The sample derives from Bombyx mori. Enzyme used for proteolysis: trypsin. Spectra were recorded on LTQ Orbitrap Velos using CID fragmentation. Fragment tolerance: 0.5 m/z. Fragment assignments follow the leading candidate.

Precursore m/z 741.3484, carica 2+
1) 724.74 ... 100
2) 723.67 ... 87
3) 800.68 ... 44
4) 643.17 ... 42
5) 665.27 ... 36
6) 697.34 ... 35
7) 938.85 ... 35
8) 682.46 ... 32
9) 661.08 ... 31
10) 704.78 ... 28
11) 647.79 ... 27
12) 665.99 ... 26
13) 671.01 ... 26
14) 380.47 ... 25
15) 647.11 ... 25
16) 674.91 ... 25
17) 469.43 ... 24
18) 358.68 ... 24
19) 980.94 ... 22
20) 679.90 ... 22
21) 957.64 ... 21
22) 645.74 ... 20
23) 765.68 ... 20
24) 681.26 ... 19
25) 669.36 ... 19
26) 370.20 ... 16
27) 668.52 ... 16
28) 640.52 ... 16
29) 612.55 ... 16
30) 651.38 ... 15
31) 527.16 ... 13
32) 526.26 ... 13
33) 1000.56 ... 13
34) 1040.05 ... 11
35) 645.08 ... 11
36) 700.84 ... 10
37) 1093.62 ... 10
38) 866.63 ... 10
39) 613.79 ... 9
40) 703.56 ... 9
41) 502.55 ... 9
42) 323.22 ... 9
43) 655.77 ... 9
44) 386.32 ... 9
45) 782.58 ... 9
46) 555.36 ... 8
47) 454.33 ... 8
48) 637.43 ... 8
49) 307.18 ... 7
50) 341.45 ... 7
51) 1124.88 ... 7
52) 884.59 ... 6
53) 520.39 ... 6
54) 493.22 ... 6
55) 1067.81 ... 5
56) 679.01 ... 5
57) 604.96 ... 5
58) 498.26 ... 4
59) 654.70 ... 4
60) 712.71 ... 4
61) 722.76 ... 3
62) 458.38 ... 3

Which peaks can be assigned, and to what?
y3-NH3 at 341.45 | a4 at 498.26 | y5 at 502.55 | b4 at 526.26 | a5 at 654.70 | b5 at 682.46 | y7 at 703.56 | y8-H2O at 782.58 | y8 at 800.68 | b7 at 866.63 | b9 at 1067.81 | y10 at 1093.62 | b10 at 1124.88

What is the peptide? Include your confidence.
(pyro)-QNYHRPSNSGPNK 0.99

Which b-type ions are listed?
b4, b5, b7, b9 and b10.